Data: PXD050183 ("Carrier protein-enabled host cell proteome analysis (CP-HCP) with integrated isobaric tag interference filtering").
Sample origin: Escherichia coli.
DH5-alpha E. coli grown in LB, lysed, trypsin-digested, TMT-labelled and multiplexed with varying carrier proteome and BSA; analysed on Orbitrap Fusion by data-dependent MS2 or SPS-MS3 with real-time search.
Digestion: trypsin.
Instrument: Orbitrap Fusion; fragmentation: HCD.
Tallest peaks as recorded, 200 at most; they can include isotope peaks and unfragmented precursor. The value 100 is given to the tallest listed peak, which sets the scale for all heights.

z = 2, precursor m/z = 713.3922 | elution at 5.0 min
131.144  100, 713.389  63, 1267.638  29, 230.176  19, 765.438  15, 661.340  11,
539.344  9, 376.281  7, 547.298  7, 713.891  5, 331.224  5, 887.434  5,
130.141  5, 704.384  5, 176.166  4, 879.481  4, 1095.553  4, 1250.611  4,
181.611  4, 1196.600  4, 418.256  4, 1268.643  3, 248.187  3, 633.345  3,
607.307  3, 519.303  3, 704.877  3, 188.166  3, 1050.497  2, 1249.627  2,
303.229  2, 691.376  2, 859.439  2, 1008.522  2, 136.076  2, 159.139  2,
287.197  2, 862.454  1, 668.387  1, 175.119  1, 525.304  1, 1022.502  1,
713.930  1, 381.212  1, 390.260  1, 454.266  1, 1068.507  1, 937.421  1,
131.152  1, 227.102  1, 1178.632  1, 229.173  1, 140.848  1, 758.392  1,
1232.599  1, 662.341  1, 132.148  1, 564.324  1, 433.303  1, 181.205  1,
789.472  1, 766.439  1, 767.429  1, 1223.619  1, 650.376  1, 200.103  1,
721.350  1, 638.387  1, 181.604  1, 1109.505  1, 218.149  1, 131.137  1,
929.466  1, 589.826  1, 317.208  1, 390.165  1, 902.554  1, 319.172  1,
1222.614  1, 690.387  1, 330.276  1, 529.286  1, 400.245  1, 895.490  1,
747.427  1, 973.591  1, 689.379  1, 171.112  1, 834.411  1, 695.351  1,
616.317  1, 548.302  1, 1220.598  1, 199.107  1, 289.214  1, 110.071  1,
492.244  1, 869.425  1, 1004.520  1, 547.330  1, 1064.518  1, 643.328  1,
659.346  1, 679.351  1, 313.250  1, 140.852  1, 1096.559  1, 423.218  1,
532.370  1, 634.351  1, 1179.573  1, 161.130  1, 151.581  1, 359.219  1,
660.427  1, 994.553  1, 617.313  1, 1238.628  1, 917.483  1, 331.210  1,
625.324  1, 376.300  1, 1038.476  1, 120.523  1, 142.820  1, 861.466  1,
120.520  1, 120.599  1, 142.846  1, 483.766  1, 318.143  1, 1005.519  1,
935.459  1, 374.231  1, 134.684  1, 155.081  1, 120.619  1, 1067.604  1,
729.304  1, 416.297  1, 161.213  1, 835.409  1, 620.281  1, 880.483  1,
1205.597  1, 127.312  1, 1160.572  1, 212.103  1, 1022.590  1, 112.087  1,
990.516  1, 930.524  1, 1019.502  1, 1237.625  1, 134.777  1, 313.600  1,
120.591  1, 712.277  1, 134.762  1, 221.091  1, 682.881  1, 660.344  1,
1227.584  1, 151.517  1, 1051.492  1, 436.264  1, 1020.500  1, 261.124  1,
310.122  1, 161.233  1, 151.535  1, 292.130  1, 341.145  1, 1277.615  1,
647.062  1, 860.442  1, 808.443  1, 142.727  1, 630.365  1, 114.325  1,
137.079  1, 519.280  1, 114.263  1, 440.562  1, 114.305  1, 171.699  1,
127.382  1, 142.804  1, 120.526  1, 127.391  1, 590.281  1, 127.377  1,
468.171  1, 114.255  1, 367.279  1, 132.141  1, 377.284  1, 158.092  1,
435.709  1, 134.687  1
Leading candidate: [TMT6plex]-TSENPEYK[TMT6plex]
Match confidence: confident
Mods: a TMT 6/10/11-plex tag on the N-terminus and a TMT 6/10/11-plex tag on K8
Monoisotopic mass: 1424.7553 Da
Precursor mass error: +10.2 ppm
Bond coverage: 7 of 7
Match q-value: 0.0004
Species: Escherichia coli
Residues whose order the peaks leave open: none
Fragment assignments: 130.141: reporter ion, 131.137: reporter ion, 131.144: reporter ion, 132.148: reporter ion isotope, 136.076: immonium Y, 137.079: immonium Y isotope, 199.107: int. PE-28, 212.103: int. NP, 227.102: int. PE, 303.229: a1, 331.224: b1, 341.145: int. ENP, 376.281: y1, 377.284: y1 isotope, 390.165: int. PEY, 390.260: a2, 400.245: b2-18, 418.256: b2, 519.303: a3, 529.286: b3-18, 539.344: y2, 547.298: b3, 548.302: b3 isotope, 633.345: a4, 634.351: a4 isotope, 643.328: b4-18, 650.376: y3-18, 661.340: b4, 662.341: b4 isotope, 668.387: y3, 704.384: precursor-18^2, 704.877: precursor-17^2, 713.389: precursor^2, 713.891: precursor^2 isotope, 747.427: y4-18, 758.392: b5, 765.438: y4, 766.439: y4 isotope, 859.439: a6, 860.442: a6 isotope, 861.466: y5-18, 862.454: y5-17, 869.425: b6-18, 879.481: y5, 880.483: y5 isotope, 887.434: b6, 990.516: y6-18, 1008.522: y6, 1022.502: a7, 1050.497: b7, 1051.492: b7 isotope, 1095.553: y7, 1096.559: y7 isotope